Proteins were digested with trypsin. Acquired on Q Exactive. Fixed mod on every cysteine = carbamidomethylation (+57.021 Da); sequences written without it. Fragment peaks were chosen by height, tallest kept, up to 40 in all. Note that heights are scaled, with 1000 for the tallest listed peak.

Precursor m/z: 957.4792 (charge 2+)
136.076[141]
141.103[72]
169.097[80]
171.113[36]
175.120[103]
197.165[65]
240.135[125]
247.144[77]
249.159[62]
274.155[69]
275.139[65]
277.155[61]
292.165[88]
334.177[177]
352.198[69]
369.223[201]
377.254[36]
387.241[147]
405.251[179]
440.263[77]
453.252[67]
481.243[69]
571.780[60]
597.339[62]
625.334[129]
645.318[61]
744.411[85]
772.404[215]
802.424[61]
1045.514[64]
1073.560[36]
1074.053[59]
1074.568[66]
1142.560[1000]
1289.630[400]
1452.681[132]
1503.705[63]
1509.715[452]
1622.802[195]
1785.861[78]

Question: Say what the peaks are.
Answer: 175.12 = y1 +R; 369.22 = y3 +PP; 440.26 = y4 +A; 802.42 = y7 +FSQ; 1045.51 = y9 +EN; 1142.56 = y10 +P; 571.78 = y10^2+; 1289.63 = y11 +F; 645.32 = y11^2+; 1452.68 = y12 +Y; 1509.72 = y13 +G; 1622.80 = y14 +I; 1785.86 = y15 +Y; 292.17 = b2 +KY; 405.25 = b3 +I; 625.33 = b5 +GY; 772.40 = b6 +F; 352.20 = y3-17; 274.16 = b2-18; 275.14 = b2-17; 387.24 = b3-18; 377.25 = a3; 597.34 = a5; 744.41 = a6; 141.10 = int(AP-28); 169.10 = int(AP); 171.11 = int(IG); 249.16 = int(YI-28); 277.16 = int(YI); 334.18 = int(YIG); 481.24 = int(IGYF); 136.08 = Y immonium

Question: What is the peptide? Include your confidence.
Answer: KYIGYFPENFSQAPPR (confidence 99%)

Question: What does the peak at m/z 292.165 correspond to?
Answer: Ion b2 is the peak at m/z 292.165: the first 2 residues (KY), charge 1+.

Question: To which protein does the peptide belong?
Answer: Carboxyl transferase domain protein (MXAN_3759, Q1D5Y2), residues 239 to 254.

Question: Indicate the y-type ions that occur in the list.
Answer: y1, y3, y4, y7, y9, y10, y11, y12, y13, y14 and y15.